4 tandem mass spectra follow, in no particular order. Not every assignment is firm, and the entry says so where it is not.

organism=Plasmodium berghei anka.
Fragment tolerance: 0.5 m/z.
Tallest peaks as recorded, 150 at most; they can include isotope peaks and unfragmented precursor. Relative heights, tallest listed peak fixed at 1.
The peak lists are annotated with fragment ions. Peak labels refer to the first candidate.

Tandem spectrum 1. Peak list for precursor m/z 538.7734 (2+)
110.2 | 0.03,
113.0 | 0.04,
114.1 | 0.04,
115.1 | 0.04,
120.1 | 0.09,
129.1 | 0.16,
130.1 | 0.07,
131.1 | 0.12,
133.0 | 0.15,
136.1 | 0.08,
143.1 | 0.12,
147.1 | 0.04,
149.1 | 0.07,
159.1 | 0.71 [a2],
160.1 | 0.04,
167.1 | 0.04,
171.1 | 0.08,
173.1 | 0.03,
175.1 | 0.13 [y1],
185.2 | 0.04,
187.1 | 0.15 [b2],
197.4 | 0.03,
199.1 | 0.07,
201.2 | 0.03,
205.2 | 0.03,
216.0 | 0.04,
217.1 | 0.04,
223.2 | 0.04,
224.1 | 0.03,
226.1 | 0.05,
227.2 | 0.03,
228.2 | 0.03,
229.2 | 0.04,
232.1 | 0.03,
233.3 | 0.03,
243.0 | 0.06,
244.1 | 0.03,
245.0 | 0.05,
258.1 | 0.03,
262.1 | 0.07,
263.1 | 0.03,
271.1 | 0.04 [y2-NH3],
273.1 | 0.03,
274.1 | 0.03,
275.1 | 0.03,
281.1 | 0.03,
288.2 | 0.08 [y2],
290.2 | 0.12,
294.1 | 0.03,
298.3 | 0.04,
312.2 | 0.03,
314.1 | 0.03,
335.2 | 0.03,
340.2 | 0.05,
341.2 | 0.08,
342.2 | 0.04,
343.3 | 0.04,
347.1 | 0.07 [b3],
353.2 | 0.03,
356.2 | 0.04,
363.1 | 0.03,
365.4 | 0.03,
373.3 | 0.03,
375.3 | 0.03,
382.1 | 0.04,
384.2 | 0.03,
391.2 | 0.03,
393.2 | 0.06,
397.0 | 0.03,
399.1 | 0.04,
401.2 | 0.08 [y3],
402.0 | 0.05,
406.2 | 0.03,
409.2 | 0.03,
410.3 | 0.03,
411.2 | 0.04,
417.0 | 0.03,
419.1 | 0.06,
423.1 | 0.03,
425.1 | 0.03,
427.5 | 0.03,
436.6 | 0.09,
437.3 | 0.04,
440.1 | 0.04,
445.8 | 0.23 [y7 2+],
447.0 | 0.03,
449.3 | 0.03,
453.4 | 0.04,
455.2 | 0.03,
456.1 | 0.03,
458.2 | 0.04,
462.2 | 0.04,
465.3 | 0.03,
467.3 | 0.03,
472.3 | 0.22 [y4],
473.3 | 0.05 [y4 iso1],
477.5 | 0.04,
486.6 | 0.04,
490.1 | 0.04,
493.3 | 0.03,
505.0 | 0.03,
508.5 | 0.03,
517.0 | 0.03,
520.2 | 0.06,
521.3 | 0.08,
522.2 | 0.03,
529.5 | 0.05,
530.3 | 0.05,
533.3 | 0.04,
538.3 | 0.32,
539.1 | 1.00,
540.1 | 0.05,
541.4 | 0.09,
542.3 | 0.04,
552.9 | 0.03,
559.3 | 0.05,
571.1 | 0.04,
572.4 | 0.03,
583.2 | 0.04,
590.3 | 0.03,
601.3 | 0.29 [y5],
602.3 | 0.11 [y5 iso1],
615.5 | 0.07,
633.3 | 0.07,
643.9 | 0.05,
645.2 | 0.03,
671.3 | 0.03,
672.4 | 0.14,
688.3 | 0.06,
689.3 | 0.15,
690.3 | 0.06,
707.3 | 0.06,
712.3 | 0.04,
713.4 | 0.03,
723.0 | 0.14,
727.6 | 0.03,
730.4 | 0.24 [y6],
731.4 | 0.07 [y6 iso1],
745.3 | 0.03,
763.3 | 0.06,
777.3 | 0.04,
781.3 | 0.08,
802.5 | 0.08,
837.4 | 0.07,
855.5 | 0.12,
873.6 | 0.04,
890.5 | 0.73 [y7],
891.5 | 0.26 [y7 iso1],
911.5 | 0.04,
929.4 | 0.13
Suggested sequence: SVC(cam)EEALLR [secure]
Formula: C44H77N13O16S | Bonds covered: 7 of 8 | Residues the ladder does not order: S1-V2

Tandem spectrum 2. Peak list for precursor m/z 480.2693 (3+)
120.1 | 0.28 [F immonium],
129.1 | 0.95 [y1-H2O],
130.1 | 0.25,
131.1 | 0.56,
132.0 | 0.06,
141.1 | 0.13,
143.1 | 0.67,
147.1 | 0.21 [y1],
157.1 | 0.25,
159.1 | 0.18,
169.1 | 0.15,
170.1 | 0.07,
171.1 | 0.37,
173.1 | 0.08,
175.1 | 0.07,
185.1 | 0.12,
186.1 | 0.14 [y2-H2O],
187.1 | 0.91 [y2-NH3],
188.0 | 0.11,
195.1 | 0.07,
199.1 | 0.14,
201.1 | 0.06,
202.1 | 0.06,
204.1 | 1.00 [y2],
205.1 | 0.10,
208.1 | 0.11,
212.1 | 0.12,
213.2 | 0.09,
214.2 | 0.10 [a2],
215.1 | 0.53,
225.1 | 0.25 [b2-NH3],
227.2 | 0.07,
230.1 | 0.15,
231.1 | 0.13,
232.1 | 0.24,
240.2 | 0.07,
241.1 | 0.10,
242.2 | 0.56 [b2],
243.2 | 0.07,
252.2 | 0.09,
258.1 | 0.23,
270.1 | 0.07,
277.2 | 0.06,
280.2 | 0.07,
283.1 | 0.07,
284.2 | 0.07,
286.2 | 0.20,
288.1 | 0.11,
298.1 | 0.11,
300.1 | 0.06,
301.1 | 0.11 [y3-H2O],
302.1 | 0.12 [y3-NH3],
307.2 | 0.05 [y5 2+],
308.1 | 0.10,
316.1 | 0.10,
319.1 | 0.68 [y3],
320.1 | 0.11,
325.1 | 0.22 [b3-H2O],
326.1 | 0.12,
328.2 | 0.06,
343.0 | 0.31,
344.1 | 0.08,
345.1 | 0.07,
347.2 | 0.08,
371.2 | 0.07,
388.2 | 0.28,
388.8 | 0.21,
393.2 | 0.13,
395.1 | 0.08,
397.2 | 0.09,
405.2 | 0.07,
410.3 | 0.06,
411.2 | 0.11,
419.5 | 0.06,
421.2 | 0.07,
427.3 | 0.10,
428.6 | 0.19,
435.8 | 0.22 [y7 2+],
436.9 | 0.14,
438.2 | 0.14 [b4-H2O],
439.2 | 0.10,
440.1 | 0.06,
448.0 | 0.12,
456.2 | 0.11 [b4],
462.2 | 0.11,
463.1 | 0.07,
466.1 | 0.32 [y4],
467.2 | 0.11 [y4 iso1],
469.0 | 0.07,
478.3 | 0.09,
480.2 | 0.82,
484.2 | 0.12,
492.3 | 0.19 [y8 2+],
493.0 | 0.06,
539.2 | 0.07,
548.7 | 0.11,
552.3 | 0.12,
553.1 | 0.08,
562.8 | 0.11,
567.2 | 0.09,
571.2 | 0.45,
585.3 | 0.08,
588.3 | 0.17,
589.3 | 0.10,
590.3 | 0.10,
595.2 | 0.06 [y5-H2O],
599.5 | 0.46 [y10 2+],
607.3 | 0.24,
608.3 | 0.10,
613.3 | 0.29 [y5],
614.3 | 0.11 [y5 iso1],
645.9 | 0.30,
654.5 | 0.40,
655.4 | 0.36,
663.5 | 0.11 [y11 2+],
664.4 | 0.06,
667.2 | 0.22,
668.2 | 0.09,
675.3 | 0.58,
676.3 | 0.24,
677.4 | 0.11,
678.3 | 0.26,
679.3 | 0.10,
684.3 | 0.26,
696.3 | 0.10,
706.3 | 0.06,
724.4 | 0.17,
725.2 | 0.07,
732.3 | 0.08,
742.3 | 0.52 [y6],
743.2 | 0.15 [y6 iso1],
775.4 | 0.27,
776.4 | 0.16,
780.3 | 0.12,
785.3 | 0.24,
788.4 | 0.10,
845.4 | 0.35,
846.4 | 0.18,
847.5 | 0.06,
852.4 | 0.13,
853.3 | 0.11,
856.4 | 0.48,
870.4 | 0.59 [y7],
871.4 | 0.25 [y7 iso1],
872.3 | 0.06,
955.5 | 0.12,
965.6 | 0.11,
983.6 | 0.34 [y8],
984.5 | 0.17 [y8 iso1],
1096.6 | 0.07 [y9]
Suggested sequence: IQTLIKEFFN(deam)GK [secure]
Formula: C68H107N15O19 | Bonds covered: 11 of 11 | Residues the ladder does not order: none

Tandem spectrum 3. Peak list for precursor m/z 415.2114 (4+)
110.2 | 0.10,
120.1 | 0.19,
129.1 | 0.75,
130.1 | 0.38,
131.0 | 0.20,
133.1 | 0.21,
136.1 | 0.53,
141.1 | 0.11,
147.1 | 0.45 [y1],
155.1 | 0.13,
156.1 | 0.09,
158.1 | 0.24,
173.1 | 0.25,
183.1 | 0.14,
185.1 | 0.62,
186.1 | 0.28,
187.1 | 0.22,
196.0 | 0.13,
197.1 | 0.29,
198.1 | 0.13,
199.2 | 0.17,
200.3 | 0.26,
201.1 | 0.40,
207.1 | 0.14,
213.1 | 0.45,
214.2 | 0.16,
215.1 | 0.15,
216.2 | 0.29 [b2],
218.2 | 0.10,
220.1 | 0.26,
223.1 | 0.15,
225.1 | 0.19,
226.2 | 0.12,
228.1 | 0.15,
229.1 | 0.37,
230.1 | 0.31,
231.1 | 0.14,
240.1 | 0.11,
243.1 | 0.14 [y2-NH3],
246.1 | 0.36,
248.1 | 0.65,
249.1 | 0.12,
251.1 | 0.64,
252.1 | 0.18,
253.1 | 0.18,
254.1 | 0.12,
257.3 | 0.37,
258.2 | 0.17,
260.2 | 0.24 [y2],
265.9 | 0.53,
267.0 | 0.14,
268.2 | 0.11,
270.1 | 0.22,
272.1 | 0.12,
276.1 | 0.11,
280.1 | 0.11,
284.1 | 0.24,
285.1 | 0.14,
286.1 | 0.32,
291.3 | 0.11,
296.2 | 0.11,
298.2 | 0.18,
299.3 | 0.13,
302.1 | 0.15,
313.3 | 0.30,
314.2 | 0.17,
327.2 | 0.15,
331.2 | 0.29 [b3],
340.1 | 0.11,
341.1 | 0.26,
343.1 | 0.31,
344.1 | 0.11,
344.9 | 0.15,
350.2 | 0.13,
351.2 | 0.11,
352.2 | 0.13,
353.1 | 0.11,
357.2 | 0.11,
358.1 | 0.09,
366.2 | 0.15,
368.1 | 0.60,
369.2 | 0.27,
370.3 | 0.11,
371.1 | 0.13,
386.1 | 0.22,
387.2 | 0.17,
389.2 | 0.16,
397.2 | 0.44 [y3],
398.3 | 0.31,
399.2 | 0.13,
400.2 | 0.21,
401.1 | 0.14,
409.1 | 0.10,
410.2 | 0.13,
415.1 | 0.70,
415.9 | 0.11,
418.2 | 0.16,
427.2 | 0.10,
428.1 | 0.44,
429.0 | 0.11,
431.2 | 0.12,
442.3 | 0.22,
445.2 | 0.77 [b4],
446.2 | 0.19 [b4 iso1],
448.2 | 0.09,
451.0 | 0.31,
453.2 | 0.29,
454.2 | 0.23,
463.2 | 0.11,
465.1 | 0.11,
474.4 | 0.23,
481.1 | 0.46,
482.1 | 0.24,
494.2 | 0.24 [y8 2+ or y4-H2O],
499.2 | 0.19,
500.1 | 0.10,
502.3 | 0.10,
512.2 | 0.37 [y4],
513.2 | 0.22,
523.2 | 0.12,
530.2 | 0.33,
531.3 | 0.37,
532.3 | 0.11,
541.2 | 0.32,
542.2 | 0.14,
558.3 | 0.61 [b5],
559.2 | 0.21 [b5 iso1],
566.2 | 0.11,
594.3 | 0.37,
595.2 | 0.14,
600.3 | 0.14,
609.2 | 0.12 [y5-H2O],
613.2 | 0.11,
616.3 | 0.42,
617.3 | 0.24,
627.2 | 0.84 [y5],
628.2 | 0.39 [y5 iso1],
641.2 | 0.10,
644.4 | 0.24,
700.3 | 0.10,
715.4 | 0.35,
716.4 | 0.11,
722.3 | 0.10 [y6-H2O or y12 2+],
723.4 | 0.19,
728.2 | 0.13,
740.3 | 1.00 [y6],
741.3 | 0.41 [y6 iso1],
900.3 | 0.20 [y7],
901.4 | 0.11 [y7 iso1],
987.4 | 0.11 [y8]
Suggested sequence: SKDNILSC(cam)IDDHIK [secure]
Formula: C69H116N20O25S | Bonds covered: 12 of 13 | Residues the ladder does not order: S1-K2

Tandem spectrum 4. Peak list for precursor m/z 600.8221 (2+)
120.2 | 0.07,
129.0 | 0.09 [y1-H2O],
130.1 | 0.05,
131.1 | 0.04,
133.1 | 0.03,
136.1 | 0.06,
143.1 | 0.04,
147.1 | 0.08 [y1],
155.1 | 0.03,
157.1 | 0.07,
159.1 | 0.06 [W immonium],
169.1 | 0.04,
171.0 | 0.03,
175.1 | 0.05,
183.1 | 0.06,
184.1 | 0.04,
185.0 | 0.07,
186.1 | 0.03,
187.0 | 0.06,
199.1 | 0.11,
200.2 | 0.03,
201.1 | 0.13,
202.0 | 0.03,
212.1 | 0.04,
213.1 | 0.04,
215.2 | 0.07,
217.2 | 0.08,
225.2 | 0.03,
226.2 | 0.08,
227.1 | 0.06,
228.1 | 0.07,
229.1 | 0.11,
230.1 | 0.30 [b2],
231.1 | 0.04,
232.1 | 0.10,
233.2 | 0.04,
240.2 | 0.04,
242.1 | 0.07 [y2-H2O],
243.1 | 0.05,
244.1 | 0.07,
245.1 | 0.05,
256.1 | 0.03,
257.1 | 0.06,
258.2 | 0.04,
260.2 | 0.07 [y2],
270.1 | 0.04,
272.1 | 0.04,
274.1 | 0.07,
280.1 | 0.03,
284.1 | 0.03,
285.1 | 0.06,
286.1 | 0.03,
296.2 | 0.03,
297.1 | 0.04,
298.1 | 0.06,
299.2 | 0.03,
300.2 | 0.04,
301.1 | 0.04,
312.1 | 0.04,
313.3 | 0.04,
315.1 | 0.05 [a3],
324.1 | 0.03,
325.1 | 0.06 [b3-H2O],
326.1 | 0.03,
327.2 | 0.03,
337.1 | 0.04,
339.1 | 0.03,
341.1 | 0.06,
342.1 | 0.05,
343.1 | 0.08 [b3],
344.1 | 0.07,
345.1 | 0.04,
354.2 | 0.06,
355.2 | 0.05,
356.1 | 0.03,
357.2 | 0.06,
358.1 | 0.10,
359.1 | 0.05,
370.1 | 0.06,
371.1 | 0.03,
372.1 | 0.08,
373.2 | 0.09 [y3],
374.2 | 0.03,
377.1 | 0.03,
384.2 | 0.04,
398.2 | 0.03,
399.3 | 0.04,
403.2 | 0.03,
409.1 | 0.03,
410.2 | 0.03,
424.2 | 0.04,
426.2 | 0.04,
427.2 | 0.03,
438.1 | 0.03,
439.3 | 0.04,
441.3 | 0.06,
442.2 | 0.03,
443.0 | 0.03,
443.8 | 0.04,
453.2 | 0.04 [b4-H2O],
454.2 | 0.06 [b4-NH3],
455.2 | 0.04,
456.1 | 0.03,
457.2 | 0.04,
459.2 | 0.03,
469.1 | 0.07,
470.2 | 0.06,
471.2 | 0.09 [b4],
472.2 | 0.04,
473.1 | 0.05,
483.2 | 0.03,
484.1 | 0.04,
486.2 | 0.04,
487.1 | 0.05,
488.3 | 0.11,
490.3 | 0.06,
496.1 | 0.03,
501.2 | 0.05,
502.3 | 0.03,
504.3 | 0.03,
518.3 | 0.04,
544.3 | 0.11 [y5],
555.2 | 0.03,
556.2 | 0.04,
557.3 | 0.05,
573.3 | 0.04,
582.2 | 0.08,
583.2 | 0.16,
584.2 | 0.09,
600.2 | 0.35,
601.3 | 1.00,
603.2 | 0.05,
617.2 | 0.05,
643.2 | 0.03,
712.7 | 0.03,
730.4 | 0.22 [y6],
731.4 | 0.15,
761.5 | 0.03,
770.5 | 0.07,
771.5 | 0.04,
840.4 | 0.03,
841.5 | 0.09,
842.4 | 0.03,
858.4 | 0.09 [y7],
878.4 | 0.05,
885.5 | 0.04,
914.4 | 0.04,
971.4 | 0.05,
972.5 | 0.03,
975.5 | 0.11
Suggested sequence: NN(deam)LQWGNILK [uncertain]; alternatively N(deam)NLQWGNILK [uncertain]